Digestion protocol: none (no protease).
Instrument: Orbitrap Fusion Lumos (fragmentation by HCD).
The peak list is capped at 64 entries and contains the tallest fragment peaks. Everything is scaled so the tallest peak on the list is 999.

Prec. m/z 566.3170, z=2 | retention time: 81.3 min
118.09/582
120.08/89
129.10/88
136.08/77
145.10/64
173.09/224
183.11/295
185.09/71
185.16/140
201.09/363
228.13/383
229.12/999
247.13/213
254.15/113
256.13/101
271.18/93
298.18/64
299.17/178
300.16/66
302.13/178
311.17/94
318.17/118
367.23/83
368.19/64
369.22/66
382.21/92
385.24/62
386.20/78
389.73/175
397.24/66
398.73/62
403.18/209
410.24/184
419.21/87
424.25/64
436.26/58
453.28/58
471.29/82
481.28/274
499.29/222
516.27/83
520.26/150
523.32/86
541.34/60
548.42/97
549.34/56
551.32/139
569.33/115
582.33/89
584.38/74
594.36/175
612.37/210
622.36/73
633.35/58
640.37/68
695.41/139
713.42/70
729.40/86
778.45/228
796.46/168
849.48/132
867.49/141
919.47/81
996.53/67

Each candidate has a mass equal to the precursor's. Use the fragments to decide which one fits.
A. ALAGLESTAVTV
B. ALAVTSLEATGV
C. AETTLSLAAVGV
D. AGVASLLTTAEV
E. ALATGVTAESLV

Answer: D
Match counts for b and y ions: 1 for A, 1 for B, 5 for C, 12 for D and 1 for E.

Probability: 0.99
Matched peaks: 118.09 is y1, 145.10 is internal TA-CO, 173.09 is internal TA, 201.09 is internal AE, 228.13 is b3, 229.12 is y2-H2O, 247.13 is y2, 271.18 is a4, 299.17 is b4, 300.16 is y3-H2O, 302.13 is internal TAE, 318.17 is y3, 368.19 is b5-H2O, 385.24 is internal ASLL, 386.20 is b5, 403.18 is internal TTAE, 419.21 is y4, 471.29 is a6, 481.28 is b6-H2O, 499.29 is b6, 520.26 is y5, 584.38 is a7, 594.36 is b7-H2O, 612.37 is b7, 633.35 is y6, 695.41 is b8-H2O, 713.42 is b8, 796.46 is b9-H2O, 867.49 is b10-H2O, 996.53 is b11-H2O